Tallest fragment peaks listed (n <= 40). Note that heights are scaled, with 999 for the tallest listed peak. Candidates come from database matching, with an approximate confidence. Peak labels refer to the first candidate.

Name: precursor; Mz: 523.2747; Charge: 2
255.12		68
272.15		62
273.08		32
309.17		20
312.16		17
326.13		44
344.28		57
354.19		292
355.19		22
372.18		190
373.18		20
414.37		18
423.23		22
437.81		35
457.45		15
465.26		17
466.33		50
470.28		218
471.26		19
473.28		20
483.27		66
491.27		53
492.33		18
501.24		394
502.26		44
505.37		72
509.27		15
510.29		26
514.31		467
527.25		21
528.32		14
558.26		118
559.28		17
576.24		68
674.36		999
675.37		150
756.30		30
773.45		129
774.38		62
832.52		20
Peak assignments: 272.15 y2 +PR, 373.18 y3 +T, 470.28 y4 +P, 527.25 y5 +G, 674.36 y6 +F, 773.45 y7 +V, 437.81 y8 2+ +T, 466.33 y9 2+ +G, 273.08 b4, 372.18 b5 +V, 576.24 b7 +FG, 774.38 b9 +PT, 510.29 y5-NH3, 354.19 b5-H2O, 501.24 b6-H2O, 558.26 b7-H2O, 344.28 a5, 491.27 a6, 514.31 prec-H2O 2+, 471.26 y4 iso1, 559.28 b7-H2O iso1, 675.37 y6 iso1
Leading candidate: GGGTVFGPTPR - 0.99
Mods: none
Elemental formula: C46H72N14O14
Intensity explained: 87%
Bonds covered: 8 of 10
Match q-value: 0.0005
Residues whose order the peaks leave open: P10-R11

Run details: enzyme=trypsin. Spectra were recorded on LTQ Orbitrap Velos using CID fragmentation. Fragment masses are of low resolution, good to about 0.5 m/z.